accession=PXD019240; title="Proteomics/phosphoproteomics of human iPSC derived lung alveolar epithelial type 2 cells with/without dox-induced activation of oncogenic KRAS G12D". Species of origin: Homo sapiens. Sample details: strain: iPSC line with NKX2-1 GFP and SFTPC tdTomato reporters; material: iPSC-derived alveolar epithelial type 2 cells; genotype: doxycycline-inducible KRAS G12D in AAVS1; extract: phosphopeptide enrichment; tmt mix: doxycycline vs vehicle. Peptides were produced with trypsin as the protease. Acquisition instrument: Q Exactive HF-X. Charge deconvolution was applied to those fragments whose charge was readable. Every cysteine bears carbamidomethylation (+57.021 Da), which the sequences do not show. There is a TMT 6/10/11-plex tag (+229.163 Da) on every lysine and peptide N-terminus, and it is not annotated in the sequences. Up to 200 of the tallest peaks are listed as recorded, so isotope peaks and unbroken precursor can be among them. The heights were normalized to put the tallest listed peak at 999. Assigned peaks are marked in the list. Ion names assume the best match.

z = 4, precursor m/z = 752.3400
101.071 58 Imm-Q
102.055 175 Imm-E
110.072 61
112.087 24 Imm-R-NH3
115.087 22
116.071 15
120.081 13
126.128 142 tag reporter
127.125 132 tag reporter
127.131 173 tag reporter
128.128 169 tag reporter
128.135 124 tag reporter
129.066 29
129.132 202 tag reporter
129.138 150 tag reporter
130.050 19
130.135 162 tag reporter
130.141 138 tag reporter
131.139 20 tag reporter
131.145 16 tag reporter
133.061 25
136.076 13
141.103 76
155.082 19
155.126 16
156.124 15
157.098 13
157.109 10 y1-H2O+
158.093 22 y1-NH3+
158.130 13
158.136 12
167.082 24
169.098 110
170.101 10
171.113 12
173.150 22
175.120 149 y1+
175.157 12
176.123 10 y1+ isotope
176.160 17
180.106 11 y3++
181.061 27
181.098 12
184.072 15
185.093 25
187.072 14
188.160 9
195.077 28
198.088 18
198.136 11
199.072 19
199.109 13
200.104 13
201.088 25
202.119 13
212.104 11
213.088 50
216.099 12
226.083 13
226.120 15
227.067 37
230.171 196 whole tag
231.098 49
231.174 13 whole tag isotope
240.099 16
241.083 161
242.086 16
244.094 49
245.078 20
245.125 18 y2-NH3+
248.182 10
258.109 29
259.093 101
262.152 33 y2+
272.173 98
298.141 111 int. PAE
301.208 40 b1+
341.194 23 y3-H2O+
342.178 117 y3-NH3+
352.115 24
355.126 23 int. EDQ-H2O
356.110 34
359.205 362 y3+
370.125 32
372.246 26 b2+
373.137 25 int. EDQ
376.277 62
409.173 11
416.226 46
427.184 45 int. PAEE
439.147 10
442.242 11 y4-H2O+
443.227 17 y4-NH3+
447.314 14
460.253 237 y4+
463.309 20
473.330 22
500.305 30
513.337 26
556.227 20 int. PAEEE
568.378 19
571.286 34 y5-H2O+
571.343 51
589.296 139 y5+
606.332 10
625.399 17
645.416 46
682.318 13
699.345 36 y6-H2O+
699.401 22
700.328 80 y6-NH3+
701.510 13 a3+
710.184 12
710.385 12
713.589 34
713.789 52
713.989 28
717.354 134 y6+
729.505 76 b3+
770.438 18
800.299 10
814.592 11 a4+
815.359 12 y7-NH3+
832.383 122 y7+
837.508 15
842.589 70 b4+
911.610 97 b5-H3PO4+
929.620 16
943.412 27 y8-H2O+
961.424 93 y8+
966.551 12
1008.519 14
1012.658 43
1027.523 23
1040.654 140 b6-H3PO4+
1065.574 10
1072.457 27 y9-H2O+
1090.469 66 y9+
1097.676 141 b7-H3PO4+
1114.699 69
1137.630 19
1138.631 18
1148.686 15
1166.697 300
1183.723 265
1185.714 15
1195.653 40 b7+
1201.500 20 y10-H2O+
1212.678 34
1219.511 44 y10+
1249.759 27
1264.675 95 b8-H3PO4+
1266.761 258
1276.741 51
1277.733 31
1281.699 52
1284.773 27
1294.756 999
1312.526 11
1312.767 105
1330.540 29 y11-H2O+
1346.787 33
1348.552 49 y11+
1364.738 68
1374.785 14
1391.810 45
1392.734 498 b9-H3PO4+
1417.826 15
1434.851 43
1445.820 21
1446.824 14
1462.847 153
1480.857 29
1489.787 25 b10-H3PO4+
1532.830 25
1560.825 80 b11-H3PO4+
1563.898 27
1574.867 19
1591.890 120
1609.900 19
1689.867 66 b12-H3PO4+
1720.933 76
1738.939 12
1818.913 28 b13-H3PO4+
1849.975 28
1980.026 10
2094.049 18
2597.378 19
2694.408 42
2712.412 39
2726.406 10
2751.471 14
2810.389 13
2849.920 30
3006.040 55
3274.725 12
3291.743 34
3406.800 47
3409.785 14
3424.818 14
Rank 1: AAKLS[Phospho]EGS[Phospho]QPAEEEEDQETPSR
Match probability: 99%
Modifications: phosphorylation on S5 and phosphorylation on S8; Mass error: -0.0 ppm; Share of listed intensity explained: 49%; Cleavages seen: 16 of 21; Protein: Apoptotic chromatin condensation inducer in the nucleus (ACIN1, Q9UKV3); Neutral mass: 3005.331 Da; Order taken from the database: S5-G7, S8-A11